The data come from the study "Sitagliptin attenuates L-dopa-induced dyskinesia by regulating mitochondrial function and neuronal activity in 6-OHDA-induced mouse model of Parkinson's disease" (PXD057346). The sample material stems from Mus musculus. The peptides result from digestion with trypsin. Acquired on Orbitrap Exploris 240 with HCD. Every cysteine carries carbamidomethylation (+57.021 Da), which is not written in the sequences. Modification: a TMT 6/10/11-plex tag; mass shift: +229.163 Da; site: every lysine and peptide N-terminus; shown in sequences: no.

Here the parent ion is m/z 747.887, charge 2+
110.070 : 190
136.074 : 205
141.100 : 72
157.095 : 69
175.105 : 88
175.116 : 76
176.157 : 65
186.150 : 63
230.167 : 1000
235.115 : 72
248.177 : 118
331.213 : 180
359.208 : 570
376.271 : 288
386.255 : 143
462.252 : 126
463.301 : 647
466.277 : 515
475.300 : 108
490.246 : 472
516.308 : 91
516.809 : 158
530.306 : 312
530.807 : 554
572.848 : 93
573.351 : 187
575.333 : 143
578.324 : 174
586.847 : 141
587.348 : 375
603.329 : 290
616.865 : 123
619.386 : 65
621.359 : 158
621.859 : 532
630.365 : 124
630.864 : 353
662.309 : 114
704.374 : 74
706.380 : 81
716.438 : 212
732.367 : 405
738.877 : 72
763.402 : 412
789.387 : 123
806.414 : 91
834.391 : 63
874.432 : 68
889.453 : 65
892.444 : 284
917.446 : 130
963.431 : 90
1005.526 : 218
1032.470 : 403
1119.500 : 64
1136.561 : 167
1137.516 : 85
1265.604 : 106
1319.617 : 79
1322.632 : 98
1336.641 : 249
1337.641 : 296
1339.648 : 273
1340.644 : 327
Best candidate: EMLEGQDSK, probability 99%
Mods: only the fixed ones; Chemical formula: C57[13C]8H109N13[15N]2O22S; Monoisotopic mass: 1493.7801 Da; Explained intensity: 48%; Protein: WD repeat-containing protein 37 (Wdr37, Q8CBE3); Protein positions: 41-49; Measured neutral mass: 1493.759 Da
Explained peaks: whole tag 230.167, a1 331.213, b1 359.208, y1 376.271, a2 462.252, y2 463.301, b2 490.246, a3 575.333, y3 578.324, b3 603.329, a4 704.374, y4 706.380, b4 732.367, prec-H2O^2 738.877, y5 763.402, b5 789.387, y6-H2O 874.432, a6 889.453, y6 892.444, b6 917.446, y7 1005.526, b7 1032.470, b8 1119.500, y8 1136.561